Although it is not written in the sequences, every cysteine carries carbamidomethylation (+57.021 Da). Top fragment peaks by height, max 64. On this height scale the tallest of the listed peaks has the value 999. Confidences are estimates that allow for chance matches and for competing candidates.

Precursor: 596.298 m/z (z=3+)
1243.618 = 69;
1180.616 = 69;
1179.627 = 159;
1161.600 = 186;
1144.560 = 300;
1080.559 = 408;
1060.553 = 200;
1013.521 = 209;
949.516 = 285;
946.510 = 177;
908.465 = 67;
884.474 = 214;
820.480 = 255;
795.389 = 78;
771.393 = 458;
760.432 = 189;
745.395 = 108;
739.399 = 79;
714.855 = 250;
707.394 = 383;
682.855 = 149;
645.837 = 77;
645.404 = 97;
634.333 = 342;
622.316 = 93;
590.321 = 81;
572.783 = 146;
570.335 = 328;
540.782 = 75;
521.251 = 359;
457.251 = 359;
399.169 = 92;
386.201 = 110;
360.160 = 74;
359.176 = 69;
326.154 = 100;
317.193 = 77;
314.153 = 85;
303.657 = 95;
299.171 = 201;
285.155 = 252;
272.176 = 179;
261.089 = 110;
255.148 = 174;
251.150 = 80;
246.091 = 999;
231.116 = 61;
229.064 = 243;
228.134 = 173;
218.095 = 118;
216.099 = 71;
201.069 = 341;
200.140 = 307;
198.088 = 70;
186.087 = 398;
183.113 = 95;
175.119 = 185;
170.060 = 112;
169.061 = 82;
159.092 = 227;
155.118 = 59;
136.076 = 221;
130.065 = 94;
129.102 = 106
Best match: MNIGQVMELHLGM[Oxidation]AAR, 99%
Modified residues: oxidation on M13
Theoretical neutral mass: 1785.8688 Da
Matched intensity: 62%
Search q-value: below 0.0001
Protein: DNA-directed RNA polymerase subunit beta (rpoB, Q8DS46)
Residues: 962-977
Taxon: Streptococcus mutans
Ions assigned:
ion	m/z
b2	246.09
y7	771.39
y10-CH4SO	1080.56
y7-CH4SO	707.39
y5-CH4SO	457.25
y5	521.25
y6	634.33
y6-CH4SO	570.34
y10	1144.56
y9-CH4SO	949.52
y8-CH4SO	820.48
int NIG	285.16
y13++	714.86
b2-NH3	229.06
y8	884.47
y9	1013.52
int IGQ	299.17
y1	175.12
y11-CH4SO	1179.63
y13-CH4SO++	682.86
y10++	572.78
a2	218.10
y7++	386.20
y11++	622.32
b4-NH3	399.17
y11-CH4SO++	590.32
y3	317.19
y10-CH4SO++	540.78
int VME	360.16
b3	359.18
y11	1243.62
Further peaks fit a co-eluting peptide: WLGGTLTNWDTIQKR/3 at m/z 596.98, with y5 645.40, y6 760.43, y7 946.51, y8 1060.55, y9 1161.60

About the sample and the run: The sample is from Streptococcus mutans serotype C. Sample details: material: cytoplasmic membrane; medium: Terleckyj defined medium; genotype: wild type. Proteolysis was carried out with trypsin. Measurements were performed with Q Exactive HF as the instrument.